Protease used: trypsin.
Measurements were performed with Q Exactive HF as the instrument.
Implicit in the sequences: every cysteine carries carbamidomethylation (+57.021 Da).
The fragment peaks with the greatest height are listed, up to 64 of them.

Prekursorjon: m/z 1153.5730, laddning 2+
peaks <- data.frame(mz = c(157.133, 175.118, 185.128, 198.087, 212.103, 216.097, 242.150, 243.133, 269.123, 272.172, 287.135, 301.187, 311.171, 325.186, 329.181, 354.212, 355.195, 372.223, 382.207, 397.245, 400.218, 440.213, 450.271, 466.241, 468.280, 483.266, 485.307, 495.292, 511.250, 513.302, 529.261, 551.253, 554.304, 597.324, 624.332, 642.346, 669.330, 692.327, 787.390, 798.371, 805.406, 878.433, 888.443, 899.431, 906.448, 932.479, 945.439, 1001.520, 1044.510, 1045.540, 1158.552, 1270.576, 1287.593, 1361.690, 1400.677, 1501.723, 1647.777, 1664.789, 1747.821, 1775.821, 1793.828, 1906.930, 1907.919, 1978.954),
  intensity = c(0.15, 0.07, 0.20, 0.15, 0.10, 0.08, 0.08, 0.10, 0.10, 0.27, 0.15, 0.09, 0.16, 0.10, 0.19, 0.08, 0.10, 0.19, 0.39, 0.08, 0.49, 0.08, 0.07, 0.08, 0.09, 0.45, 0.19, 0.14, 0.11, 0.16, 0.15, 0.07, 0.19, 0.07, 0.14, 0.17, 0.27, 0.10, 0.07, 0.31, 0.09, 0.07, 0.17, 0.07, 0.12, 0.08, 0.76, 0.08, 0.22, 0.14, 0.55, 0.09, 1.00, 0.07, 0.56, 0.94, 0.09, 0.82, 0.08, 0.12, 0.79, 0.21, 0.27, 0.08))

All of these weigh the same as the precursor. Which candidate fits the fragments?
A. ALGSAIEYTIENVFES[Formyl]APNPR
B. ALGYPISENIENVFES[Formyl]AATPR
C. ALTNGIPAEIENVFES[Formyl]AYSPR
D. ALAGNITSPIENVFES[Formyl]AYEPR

Best fit: A
b and y ions matched in the spectrum: 24 for A, 6 for B, 5 for C and 3 for D.

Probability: 90%
Matched peaks: 1287.593 [y11]; 1501.723 [y13]; 1664.789 [y14]; 1793.828 [y15]; 945.439 [y8]; 1400.677 [y12]; 1158.552 [y10]; 400.218 [b5]; 483.266 [y4]; 382.207 [b5-H2O]; 798.371 [y7]; 669.330 [y6]; 1907.919 [y16+i]; 272.172 [y2]; 1044.510 [y9]; 1906.930 [y16]; 185.128 [b2]; 372.223 [a5]; 329.181 [b4]; 554.304 [y5]; 485.307 [a6]; 642.346 [b7]; 888.443 [b9-H2O]; 311.171 [b4-H2O]; 513.302 [b6]; 157.133 [a2]; 198.087 [internal GSA-H2O]; 495.292 [b6-H2O]; 624.332 [b7-H2O]; 906.448 [b9]; 1775.821 [y15-H2O]; 692.327 [y12-NH3^2]; 212.103 [internal PN]; 243.133 [internal IE]; 1270.576 [y11-NH3]; 301.187 [a4]; 805.406 [b8]; 216.097 [internal GSA]; 466.241 [y4-NH3]; 242.150 [b3]; 1001.520 [b10-H2O]; 787.390 [b8-H2O]; 1361.690 [b13]; 175.118 [y1]